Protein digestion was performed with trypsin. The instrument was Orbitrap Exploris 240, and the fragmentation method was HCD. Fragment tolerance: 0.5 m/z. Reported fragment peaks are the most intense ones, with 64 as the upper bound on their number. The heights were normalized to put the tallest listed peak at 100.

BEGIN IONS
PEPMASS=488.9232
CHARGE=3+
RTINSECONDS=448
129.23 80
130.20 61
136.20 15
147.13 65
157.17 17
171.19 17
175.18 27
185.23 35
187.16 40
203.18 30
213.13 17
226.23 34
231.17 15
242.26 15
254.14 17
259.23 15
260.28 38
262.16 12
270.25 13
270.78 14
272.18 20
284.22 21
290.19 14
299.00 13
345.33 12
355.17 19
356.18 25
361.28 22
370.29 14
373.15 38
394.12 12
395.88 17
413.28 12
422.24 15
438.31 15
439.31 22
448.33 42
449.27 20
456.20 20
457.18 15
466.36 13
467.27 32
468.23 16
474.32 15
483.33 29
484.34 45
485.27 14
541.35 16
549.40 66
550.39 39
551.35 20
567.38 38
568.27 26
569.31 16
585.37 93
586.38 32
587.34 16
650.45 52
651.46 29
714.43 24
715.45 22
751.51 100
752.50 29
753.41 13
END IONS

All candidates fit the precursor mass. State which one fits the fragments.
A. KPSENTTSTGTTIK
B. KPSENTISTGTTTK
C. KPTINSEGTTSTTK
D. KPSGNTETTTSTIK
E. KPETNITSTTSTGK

Option D. Matches (b and y ions) = 7 for A, 5 for B, 5 for C, 16 for D and 5 for E.

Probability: 99%
Ion assignments: y1 at 147.13, y2 at 260.28, y3 at 361.28, y4 at 448.33, y5 at 549.40, y6 at 650.45, y7 at 751.51, b2 at 226.23, b3²⁺ at 157.17, b4 at 370.29, b5 at 484.34, b6 at 585.37, b7 at 714.43, y1-H2O at 129.23, y2-H2O at 242.26, b5-NH3 at 467.27, b6-H2O at 567.38, b5 M+1 at 485.27, b6 M+1 at 586.38, y6 M+1 at 651.46, y7 M+1 at 752.50